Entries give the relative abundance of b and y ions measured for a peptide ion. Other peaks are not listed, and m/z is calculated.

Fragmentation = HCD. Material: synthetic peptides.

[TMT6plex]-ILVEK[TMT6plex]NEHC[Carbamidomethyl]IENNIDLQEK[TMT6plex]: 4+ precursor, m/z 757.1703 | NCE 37
'317.192','3' [y3^2]
'343.254','16' [b1]
'373.734','3' [y4^2]
'376.276','76' [y1]
'456.338','11' [b2]
'474.622','37' [b8^3]
'505.318','100' [y2]
'521.357','8' [b5^2]
'527.966','86' [b9^3]
'555.407','8' [b3]
'565.660','30' [b10^3]
'578.379','17' [b6^2]
'608.674','57' [b11^3]
'633.377','74' [y3]
'642.900','79' [b7^2]
'646.689','59' [b12^3]
'684.449','5' [b4]
'684.703','65' [b13^3]
'711.429','77' [b8^2]
'722.398','11' [b14^3]
'746.461','52' [y4]
'760.740','26' [b15^3]
'791.445','36' [b9^2]
'847.987','14' [b10^2]
'861.488','68' [y5]
'912.508','14' [b11^2]
'969.530','11' [b12^2]
'974.572','7' [y6]
'1026.551','12' [b13^2]
'1041.707','1' [b5]
'1088.615','2' [y7]
'1140.607','6' [b15^2]
'1202.658','3' [y8]
'1284.793','2' [b7]
'1331.700','2' [y9]

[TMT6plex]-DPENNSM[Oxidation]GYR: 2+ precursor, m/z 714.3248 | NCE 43
'175.119','24' [y1]
'338.182','4' [y2]
'345.197','100' [b1]
'395.204','12' [y3]
'442.250','4' [b2]
'542.230','3' [y9^2]
'571.292','12' [b3]
'685.335','16' [b4]
'799.378','10' [b5]
'886.410','7' [b6]
'1083.452','3' [y9]

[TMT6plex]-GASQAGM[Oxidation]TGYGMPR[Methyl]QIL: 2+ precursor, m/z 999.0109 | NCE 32
'132.102','5' [y1]
'245.186','5' [y2]
'287.192','31' [b1]
'358.229','64' [b2]
'373.245','7' [y3]
'445.261','53' [b3]
'573.319','100' [b4]
'640.414','76' [y5]
'644.357','86' [b5]
'701.378','36' [b6]
'771.455','13' [y6]
'812.892','25' [b14^2]
'828.476','39' [y7]
'848.413','18' [b7]
'876.922','17' [b15^2]
'933.464','32' [b16^2]
'1006.482','8' [b9]
'1048.561','90' [y9]
'1149.609','43' [y10]
'1169.546','14' [b10]
'1226.567','12' [b11]
'1353.665','23' [y12]
'1357.608','45' [b12]
'1424.703','17' [y13]
'1552.761','8' [y14]
'1639.793','13' [y15]

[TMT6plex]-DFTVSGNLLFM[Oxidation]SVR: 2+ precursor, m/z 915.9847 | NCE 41
'175.119','49' [y1]
'274.187','22' [y2]
'345.197','100' [b1]
'361.219','18' [y3]
'492.266','35' [b2]
'593.313','49' [b3]
'692.382','31' [b4]
'779.414','13' [b5]
'836.435','15' [b6]
'950.478','50' [b7]
'1063.562','20' [b8]
'1176.646','7' [b9]
'1323.715','1' [b10]

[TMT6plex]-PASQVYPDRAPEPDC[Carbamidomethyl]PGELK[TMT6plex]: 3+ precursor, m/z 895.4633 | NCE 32
'376.276','25' [y1]
'398.260','15' [b2]
'485.292','8' [b3]
'489.360','16' [y2]
'572.797','11' [y8^2]
'613.351','11' [b4]
'622.335','11' [b9^2]
'657.854','7' [b10^2]
'712.419','17' [b5]
'770.901','36' [b12^2]
'772.477','22' [y5]
'799.414','48' [y12^2]
'875.482','20' [b6]
'876.941','100' [b14^2]
'905.454','8' [y14^2]
'932.507','46' [y6]
'986.985','14' [y15^2]
'1036.520','9' [y16^2]
'1087.562','14' [b8]
'1098.515','15' [b18^2]
'1144.065','13' [y18^2]
'1144.587','25' [y8]

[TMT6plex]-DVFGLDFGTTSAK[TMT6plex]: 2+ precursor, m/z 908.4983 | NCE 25
'345.197','43' [b1]
'376.276','33' [y1]
'444.266','52' [b2]
'447.313','16' [y2]
'534.345','20' [y3]
'591.334','41' [b3]
'635.393','15' [y4]
'648.355','19' [b4]
'686.869','2' [y11^2]
'736.440','10' [y5]
'761.440','31' [b5]
'793.462','31' [y6]
'876.466','100' [b6]
'940.530','85' [y7]
'1023.535','15' [b7]
'1055.557','29' [y8]
'1080.556','5' [b8]
'1168.641','6' [y9]
'1181.604','7' [b9]
'1225.663','22' [y10]
'1282.652','3' [b10]
'1369.684','4' [b11]
'1372.731','22' [y11]
'1440.721','5' [b12]
'1471.799','10' [y12]

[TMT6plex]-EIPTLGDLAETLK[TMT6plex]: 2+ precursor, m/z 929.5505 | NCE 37
'359.213','100' [b1]
'376.276','28' [y1]
'472.297','67' [b2]
'489.360','12' [y2]
'569.350','4' [b3]
'590.407','21' [y3]
'670.397','10' [b4]
'693.906','3' [y11^2]
'719.450','13' [y4]
'750.448','2' [y12^2]
'783.481','6' [b5]
'790.487','14' [y5]
'840.503','2' [b6]
'903.571','20' [y6]
'955.530','18' [b7]
'1018.598','5' [y7]
'1068.614','4' [b8]
'1075.620','18' [y8]
'1139.651','5' [b9]
'1188.704','7' [y9]
'1268.694','5' [b10]
'1289.751','4' [y10]
'1369.741','5' [b11]
'1386.804','44' [y11]
'1482.825','2' [b12]
'1499.888','5' [y12]